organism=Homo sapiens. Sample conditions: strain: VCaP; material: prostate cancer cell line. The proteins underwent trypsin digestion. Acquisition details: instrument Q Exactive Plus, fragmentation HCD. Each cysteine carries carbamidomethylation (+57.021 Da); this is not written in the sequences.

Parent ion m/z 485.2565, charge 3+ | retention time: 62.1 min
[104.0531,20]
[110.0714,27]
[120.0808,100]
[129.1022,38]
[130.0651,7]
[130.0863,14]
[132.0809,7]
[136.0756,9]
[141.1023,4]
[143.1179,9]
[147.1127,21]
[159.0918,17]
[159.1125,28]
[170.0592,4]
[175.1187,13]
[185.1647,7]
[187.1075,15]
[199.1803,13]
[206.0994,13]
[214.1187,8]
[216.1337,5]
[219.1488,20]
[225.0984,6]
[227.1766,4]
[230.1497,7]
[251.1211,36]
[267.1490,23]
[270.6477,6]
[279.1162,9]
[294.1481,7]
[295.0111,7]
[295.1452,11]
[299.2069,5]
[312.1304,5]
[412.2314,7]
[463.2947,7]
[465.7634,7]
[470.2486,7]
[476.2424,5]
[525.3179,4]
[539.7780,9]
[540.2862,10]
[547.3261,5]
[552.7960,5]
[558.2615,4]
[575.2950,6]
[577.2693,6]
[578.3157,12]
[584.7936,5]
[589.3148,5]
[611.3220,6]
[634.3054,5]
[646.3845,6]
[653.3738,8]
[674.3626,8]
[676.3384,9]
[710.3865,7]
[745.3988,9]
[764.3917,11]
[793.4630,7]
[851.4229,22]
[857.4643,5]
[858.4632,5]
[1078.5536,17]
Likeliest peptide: VSVSSHFVGFLM[+15.9949]K
Match confidence: 99%
Other contenders: none
Modified residues: oxidation on M12 | Elemental formula: C67H104N16O18S | Calculated monoisotopic mass: 1452.7435 Da | Intensity explained: 43% | Taxon: Homo sapiens
Peak annotations: 147.1127 is y1; 294.1481 is y2; 611.3220 is y5; 710.3865 is y6; 857.4643 is y7; 584.7936 is y10^2; 187.1075 is b2; 129.1022 is y1-H2O; 130.0863 is y1-NH3; 230.1497 is y2-CH4SO; 547.3261 is y5-CH4SO; 793.4630 is y7-CH4SO; 552.7960 is y10-CH4SO^2; 159.1125 is a2; 312.1304 is int SSH; 104.0531 is M immonium; 110.0714 is H immonium; 120.0808 is F immonium; 858.4632 is y7 13C